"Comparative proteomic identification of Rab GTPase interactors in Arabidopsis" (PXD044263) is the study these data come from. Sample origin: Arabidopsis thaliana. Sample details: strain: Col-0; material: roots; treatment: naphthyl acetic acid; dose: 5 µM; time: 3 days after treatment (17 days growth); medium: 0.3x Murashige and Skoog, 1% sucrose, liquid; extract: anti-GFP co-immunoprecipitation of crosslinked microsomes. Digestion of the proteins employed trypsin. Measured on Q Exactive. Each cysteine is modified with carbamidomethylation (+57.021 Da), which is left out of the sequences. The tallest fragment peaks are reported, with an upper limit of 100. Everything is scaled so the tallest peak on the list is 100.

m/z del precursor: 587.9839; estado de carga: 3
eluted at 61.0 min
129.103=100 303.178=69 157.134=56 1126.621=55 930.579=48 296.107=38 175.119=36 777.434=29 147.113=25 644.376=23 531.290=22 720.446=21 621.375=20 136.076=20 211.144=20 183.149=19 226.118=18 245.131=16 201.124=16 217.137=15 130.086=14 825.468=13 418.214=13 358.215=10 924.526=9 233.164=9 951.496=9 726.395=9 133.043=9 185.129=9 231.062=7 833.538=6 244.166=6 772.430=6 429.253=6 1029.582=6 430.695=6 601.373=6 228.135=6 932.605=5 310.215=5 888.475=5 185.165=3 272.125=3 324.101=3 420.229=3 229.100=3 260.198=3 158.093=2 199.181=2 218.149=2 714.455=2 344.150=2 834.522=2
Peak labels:
y2 303.178
a2 157.134
y10 1126.621
y1 175.119
y5 644.376
y4 531.290
immonium Y 136.076
immonium C(cam) 133.043
b2 185.129
y6 772.430
y1-NH3 158.093
Proposed peptides: {"AICYKPGSLQLLDQR": "99%"}
Modified residues: only the fixed ones; Molecular formula: C77H128N22O23S; Calculated mass: 1760.9243 Da; Error: +3.1 ppm; Bonds covered: 7 of 14; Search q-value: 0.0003